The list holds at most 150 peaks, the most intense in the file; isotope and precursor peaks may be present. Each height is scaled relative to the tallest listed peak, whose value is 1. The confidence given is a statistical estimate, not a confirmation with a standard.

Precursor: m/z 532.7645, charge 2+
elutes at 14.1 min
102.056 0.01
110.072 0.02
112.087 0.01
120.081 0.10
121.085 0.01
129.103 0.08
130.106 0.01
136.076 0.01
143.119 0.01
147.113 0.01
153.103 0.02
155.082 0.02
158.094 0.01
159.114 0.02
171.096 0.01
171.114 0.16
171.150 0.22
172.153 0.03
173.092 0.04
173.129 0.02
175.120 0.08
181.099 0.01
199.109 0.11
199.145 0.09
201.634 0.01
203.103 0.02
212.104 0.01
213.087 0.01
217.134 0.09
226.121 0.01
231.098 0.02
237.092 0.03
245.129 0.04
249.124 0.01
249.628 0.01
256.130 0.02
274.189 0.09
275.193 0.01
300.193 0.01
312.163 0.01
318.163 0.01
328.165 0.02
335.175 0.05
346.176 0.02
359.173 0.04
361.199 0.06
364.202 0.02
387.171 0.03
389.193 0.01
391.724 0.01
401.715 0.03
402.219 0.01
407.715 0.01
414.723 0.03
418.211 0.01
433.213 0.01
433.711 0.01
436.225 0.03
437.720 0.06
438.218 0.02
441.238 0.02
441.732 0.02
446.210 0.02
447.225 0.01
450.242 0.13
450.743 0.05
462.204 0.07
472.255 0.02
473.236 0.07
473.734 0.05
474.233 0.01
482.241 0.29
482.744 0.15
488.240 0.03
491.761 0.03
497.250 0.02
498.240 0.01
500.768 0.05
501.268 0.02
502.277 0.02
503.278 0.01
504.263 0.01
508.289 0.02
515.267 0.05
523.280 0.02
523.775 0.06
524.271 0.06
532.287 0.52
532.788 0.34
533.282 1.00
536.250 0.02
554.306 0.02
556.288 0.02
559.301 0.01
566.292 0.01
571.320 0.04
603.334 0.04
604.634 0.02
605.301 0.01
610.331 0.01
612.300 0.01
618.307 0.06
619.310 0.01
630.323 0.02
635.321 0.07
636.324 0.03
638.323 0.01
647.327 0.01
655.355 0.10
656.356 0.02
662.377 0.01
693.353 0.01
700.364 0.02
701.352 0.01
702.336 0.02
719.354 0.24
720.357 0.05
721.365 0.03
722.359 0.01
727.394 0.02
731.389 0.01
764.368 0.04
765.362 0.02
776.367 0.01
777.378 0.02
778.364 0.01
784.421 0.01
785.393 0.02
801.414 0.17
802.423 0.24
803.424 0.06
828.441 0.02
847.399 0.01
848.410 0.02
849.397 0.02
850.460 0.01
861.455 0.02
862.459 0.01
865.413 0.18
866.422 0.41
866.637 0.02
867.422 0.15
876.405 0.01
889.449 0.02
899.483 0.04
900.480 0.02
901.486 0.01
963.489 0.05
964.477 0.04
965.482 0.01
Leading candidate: TPFTRPQM(ox)A, secure
PTMs: oxidation on M8
Monoisotopic mass: 1063.5121 Da
Precursor error: +2.2 ppm
Share of listed intensity explained: 39%
Bond coverage: 7 of 8
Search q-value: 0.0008
Measured neutral mass: 1063.514 Da
Termini: one end was not made by the enzyme
Order not fixed by the main ion series: P6-Q7
Assigned peaks: 112.087 Imm-R-NH3; 120.081 Imm-F; 121.085 Imm-F 13C; 171.114 a2; 173.092 y2-CH4SO; 181.099 b2-H2O; 199.109 b2; 237.092 y2; 328.165 b3-H2O; 346.176 b3; 414.723 b7(2+); 447.225 b4; 450.242 y8-CH4SO(2+); 450.743 y8-CH4SO(2+) 13C; 462.204 y4; 473.236 y8-H2O(2+); 473.734 y8-H2O(2+) 13C; 474.233 y8-H2O(2+) 13C2; 482.241 y8(2+); 482.744 y8(2+) 13C; 488.240 b8(2+); 500.768 prec-CH4SO(2+); 501.268 prec-CH4SO(2+) 13C; 502.277 internal-PFTR; 503.278 internal-PFTR 13C; 554.306 y5-CH4SO; 603.334 b5; 618.307 y5; 619.310 y5 13C; 655.355 y6-CH4SO; 656.356 y6-CH4SO 13C; 719.354 y6; 720.357 y6 13C; 721.365 y6 13C2; 727.394 internal-PFTRPQ; 802.423 y7-CH4SO; 803.424 y7-CH4SO 13C; 828.441 b7; 848.410 y7-H2O; 849.397 y7-NH3; 866.422 y7; 867.422 y7 13C; 899.483 y8-CH4SO; 900.480 y8-CH4SO 13C; 901.486 y8-CH4SO 13C2

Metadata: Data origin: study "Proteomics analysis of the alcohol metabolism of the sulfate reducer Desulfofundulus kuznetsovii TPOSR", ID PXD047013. Source species: Desulfofundulus sp. TPOSR. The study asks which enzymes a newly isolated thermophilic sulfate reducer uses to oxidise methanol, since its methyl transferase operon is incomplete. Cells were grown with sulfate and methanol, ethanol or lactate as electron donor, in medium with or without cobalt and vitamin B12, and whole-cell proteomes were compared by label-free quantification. The digesting enzyme was trypsin. Precursors were fragmented using HCD; instrument: Orbitrap Exploris 480.